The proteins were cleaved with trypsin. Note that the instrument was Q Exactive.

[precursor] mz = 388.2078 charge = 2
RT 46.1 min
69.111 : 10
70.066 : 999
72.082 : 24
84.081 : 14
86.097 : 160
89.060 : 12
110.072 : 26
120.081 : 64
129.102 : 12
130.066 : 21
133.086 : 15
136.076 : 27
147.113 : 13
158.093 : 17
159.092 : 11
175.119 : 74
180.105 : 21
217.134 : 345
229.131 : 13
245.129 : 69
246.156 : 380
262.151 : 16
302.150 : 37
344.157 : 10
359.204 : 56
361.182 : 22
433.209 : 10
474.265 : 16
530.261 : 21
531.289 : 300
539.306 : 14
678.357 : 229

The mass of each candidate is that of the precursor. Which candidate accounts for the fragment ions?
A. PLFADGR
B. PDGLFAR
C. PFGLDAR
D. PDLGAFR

PFGLDAR, labeled C.

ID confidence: 99%
Fragment assignments: 175.119 (y1); 246.156 (y2); 361.182 (y3); 474.265 (y4); 531.289 (y5); 678.357 (y6); 245.129 (b2); 302.150 (b3); 530.261 (b5); 158.093 (y1-NH3); 229.131 (y2-NH3); 344.157 (y3-NH3); 217.134 (a2); 433.209 (int. FGLD); 70.066 (immonium P); 86.097 (immonium L/I); 120.081 (immonium F)